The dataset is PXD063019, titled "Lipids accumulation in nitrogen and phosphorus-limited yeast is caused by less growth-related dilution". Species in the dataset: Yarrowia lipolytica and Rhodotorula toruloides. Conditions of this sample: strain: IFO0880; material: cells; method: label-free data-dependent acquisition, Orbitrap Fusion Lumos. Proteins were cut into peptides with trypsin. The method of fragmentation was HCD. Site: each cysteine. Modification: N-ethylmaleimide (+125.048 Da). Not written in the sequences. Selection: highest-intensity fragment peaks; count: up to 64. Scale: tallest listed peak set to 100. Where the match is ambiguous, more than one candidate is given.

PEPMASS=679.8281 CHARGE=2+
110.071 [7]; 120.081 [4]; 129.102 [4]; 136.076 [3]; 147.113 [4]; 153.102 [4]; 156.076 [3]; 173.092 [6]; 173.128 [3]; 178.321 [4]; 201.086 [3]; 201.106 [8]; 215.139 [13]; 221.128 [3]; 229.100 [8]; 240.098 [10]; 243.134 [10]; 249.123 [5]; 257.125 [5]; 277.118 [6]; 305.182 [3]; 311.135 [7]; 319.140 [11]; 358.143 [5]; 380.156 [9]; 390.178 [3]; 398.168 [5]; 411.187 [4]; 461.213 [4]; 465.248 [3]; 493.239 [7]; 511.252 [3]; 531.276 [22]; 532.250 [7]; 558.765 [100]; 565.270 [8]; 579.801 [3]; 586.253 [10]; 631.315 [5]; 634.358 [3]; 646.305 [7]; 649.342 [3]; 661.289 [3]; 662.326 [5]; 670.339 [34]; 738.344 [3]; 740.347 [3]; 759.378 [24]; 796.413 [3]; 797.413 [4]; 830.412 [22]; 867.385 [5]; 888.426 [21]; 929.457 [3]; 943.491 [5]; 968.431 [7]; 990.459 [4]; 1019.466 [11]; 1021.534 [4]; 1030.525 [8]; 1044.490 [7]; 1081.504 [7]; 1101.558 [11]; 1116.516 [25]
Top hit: LEPMELDPETGK (prob. 0.99)
Mods: none; Calculated mass: 1357.6435 Da; Precursor error: -1.4 ppm; Matched intensity: 49%; Bonds covered: 8 of 11; Protein: Elongation factor G, mitochondrial (FGENESH: predicted gene_2.367, A0A0K3C9M7); Measured neutral mass: 1357.642 Da; Order taken from the database: L1-E2, P8-E9, T10-G11
Ion assignments: 129.10 (y1-H2O); 147.11 (y1); 201.11 (internal-PM-CO); 215.14 (a2); 229.10 (internal-PM); 243.13 (b2); 305.18 (y3); 358.14 (internal-EPM); 531.28 (y5); 558.77 (y10++); 586.25 (internal-PMELD); 646.31 (y6); 759.38 (y7); 888.43 (y8); 1019.47 (y9); 1116.52 (y10)